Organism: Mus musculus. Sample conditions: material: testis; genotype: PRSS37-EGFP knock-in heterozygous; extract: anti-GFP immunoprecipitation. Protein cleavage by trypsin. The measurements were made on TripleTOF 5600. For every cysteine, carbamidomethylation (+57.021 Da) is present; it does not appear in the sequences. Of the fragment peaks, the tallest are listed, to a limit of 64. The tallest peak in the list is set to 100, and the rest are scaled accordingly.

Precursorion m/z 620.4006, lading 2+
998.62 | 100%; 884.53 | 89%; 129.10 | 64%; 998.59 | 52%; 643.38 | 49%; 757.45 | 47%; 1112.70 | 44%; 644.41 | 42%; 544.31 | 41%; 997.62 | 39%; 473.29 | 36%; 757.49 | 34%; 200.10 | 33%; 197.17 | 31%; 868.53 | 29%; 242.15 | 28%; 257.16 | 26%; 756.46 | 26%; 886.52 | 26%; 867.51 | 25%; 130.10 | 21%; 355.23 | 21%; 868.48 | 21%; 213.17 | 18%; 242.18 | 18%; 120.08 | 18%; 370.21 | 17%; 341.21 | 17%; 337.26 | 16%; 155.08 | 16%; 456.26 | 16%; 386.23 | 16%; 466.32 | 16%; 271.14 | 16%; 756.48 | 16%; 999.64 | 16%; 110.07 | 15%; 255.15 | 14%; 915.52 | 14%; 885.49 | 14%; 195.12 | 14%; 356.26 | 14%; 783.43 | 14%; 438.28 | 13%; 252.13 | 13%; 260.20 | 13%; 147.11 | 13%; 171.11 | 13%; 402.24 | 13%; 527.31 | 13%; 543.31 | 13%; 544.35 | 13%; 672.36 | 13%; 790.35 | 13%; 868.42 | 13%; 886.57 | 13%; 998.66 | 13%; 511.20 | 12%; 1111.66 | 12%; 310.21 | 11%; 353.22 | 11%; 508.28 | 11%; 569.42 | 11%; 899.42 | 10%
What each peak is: none made
Peptide: unknown